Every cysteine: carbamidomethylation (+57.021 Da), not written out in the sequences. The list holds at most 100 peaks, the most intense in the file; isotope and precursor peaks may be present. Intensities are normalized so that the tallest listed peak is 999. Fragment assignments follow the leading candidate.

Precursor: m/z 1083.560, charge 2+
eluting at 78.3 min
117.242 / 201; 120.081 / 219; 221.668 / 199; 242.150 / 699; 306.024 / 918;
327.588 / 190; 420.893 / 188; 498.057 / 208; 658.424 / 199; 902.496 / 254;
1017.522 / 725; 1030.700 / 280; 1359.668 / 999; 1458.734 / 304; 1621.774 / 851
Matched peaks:
1359.668	y(12)
1621.774	b(14)
1017.522	y(9)
242.150	int. IQ
1458.734	y(13)
902.496	y(8)
120.081	imm. F
658.424	y(6)
Interpretation: GFIQVYVDQVDEDIVAVTR
Match confidence: very likely
Modifications: none
Formula: C97H152N24O32
Calculated monoisotopic mass: 2165.1004 Da
Taxon: Homo sapiens
Neutral mass: 2165.105 Da

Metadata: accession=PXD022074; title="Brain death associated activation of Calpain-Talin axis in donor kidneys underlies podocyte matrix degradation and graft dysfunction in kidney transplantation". Biological source: Homo sapiens. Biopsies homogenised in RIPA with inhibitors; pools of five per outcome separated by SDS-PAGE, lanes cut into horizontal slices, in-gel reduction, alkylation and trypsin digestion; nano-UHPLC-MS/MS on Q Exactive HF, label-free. The sample: run type: fraction series; material: kidney cortex biopsy, pooled; fraction: gel slice 04. Proteins were cut into peptides with trypsin. Run on Q Exactive HF.